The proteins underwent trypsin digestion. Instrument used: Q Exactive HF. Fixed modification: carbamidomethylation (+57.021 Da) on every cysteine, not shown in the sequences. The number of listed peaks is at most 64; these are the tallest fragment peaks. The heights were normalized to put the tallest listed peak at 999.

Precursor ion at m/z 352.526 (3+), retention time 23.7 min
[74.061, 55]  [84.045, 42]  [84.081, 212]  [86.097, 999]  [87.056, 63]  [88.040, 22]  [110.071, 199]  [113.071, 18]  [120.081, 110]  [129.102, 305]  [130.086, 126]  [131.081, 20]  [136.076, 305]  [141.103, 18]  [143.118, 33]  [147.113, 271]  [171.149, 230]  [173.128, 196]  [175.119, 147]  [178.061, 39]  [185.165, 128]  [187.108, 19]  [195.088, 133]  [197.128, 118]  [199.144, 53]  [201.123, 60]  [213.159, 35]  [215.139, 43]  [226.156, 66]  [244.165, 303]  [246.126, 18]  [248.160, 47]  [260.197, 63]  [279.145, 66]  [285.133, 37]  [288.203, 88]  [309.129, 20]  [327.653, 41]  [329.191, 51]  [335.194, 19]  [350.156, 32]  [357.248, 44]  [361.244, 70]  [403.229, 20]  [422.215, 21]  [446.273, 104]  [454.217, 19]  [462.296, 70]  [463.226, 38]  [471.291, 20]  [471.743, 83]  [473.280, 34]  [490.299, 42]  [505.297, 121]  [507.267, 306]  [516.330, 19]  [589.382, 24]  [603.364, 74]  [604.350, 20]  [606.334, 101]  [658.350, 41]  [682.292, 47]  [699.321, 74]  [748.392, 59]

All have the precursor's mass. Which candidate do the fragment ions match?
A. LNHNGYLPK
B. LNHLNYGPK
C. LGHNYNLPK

(C)
The matched b and y ions number 6 for A, 4 for B and 9 for C.

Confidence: almost certain
Peaks accounted for: 86.097: Imm-L/I | 129.102: y1-H2O | 136.076: Imm-Y | 244.165: y2 | 147.113: y1 | 84.081: Imm-K-NH3 | 110.071: Imm-H | 195.088: int(GH) | 130.086: y1-NH3 | 471.743: y8++ | 699.321: b6 | 226.156: y2-H2O | 87.056: Imm-N | 748.392: y6 | 74.061: y1++ | 682.292: b6-NH3 | 357.248: y3 | 463.226: y8-NH3++ | 143.118: a2 | 422.215: b4 | 471.291: y4 | 309.129: int(GHN)